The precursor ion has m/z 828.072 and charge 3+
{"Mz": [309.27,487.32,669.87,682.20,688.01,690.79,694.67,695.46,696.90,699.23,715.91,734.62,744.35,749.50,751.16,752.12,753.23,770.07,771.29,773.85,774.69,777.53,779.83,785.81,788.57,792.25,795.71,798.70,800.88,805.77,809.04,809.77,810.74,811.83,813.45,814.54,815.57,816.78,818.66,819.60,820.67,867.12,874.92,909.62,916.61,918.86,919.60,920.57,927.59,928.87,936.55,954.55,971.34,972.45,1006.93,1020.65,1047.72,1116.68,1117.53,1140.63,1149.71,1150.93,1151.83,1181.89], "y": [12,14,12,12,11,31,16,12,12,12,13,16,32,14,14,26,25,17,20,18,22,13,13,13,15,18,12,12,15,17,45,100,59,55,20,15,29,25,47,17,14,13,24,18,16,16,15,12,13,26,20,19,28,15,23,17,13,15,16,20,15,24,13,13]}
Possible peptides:
  NAWSVAAIMSAIM[+15.9949]TTATIQDNEK: 55%
  NAWSVAAIM[+15.9949]SAIMTTATIQDNEK: 5%
  none of these: 40%
The doubt is over which residue is modified.
Neutral mass: 2481.194 Da
Fragment annotation for the leading candidate: 690.79 is y12²⁺, 770.07 is y14²⁺, 809.77 is b16-H2O²⁺, 813.45 is b8, 818.66 is b16²⁺, 927.59 is y17²⁺

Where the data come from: organism=Selaginella moellendorffii. Sample details: run type: fraction series; material: green tissue; extract: native protein extract, size exclusion chromatography; fraction: SEC fraction 30. The proteins had been digested by trypsin. The instrument in this experiment was Orbitrap Fusion Lumos. Fragments were measured at unit resolution, so match them within 0.5 m/z.